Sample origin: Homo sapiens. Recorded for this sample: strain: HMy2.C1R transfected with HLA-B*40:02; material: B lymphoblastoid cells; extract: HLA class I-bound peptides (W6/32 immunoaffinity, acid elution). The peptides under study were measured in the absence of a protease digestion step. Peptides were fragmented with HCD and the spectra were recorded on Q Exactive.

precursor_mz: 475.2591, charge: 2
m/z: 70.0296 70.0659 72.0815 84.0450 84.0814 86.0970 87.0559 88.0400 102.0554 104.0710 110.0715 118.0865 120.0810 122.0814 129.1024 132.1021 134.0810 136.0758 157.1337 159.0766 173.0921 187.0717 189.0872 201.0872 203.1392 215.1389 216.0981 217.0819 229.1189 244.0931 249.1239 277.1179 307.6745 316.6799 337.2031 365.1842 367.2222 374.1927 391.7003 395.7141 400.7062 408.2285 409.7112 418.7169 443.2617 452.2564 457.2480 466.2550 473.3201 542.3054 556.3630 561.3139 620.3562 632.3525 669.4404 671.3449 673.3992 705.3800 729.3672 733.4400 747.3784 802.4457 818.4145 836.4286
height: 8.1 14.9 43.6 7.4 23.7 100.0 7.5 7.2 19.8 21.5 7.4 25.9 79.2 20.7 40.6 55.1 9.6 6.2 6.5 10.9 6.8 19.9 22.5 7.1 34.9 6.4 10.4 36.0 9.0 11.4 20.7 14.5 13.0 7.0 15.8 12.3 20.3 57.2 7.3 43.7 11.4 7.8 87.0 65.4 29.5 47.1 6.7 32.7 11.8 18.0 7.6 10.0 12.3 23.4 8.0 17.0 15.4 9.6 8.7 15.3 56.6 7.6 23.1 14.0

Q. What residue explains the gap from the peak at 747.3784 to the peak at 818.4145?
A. The spacing of 71.0361 matches alanine (A), whose residue mass is 71.0371.

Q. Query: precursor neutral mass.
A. Taking the proton mass 1.00728 off the m/z and then multiplying by 2 gives 948.504 Da.

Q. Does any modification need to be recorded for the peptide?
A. No, there is none to report.

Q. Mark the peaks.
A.
- 84.0450: immonium E-H2O
- 84.0814: immonium K-NH3
- 86.0970: immonium L/I
- 88.0400: immonium D
- 102.0554: immonium E
- 120.0810: immonium F
- 132.1021: y1
- 159.0766: internal-AD-CO
- 187.0717: internal-AD
- 203.1392: y2
- 249.1239: a2
- 277.1179: b2
- 307.6745: b5-H2O(2+)
- 316.6799: b5(2+)
- 337.2031: y6(2+)
- 365.1842: b6-H2O(2+)
- 374.1927: b6(2+)
- 400.7062: b7-H2O(2+)
- 409.7112: b7(2+)
- 466.2550: prec-H2O(2+)
- 561.3139: b4
- 632.3525: b5
- 673.3992: y6
- 729.3672: b6-H2O
- 747.3784: b6
- 802.4457: y7
- 818.4145: b7

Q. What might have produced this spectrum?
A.
* FERKADAL (confidence 99%)